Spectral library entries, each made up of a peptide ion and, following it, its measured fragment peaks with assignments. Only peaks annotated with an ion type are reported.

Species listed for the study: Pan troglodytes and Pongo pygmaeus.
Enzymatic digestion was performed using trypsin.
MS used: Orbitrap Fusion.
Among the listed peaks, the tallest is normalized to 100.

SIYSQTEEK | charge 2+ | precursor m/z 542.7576
-----
129.102 | 1 = y1-H2O
136.076 | 26 = imm Y
147.113 | 2 = y1
173.128 | 89 = a2
201.123 | 13 = b2
258.142 | 2 = y2-H2O
276.154 | 1 = y2
364.188 | 1 = b3
387.193 | 3 = y3-H2O
433.692 | 1 = y7-H2O^2
480.210 | 2 = internal-YSQT
506.241 | 7 = y4
616.287 | 1 = y5-H2O
617.267 | 3 = y5-NH3
634.306 | 4 = y5
703.323 | 3 = y6-H2O
721.331 | 31 = y6
866.390 | 7 = y7-H2O
884.396 | 100 = y7
-----
Conf.: 99%

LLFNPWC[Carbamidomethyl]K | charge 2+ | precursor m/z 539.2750
-----
120.081 | 18 = imm F
130.086 | 4 = y1-NH3
147.111 | 5 = y1
199.180 | 100 = a2
227.175 | 30 = b2
262.119 | 15 = internal-FN
290.120 | 3 = y2-NH3
307.142 | 20 = y2
374.247 | 3 = b3
444.169 | 12 = internal-PWC[Carbamidomethyl]
493.226 | 6 = y3
558.216 | 4 = internal-NPWC[Carbamidomethyl]
572.264 | 3 = y4-H2O
590.268 | 70 = y4
687.301 | 7 = y5-NH3
704.311 | 19 = y5
851.387 | 54 = y6
913.443 | 1 = b7-H2O
964.469 | 6 = y7
-----
Conf.: 99%